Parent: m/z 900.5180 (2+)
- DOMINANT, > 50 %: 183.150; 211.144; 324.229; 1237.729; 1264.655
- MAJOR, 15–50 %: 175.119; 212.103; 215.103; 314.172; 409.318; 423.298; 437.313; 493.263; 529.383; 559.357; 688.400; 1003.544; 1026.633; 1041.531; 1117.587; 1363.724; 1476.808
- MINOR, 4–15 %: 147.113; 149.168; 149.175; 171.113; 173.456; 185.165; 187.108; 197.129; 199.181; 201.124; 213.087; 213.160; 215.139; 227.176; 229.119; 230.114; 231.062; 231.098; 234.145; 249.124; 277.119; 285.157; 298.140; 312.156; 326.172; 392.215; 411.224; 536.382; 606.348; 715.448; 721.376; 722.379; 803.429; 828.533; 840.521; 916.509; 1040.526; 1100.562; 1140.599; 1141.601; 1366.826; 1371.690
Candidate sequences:
1) LPIIVFNSLDEGNLKK	0.99
Modifications: none
Elemental formula: C83H138N20O24
Calculated mass: 1799.0193 Da
Share of listed intensity explained: 54%
Protein: Uridylate kinase (pyrH, Q8R6G5)
Precursor neutral mass: 1799.021 Da
Interpreted peaks: y(1)+ 147.113, y(5)+ 559.357, y(6)+ 688.400, y(7)+ 803.429, y(8)+ 916.509, y(9)+ 1003.544, y(10)+ 1117.587, y(11)+ 1264.655, y(12)+ 1363.724, y(13)+ 1476.808, b(2)+ 211.144, b(3)+ 324.229, b(4)+ 437.313, b(5)+ 536.382, y(10)-NH3+ 1100.562, a(2)+ 183.150, a(4)+ 409.318, internal IV-CO 185.165, internal II-CO 199.181, internal SL 201.124, internal IV 213.160, internal II 227.176, internal LD 229.119, internal GNL 285.157, internal PIIV 423.298

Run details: This sample is of Fusobacterium nucleatum subsp. nucleatum ATCC 23726 origin. Experimental condition: strain: ATCC 23726; material: cells; genome: NZ_CP028109.1. The enzyme used for digestion was trypsin. Acquisition details: instrument Orbitrap Fusion, fragmentation HCD.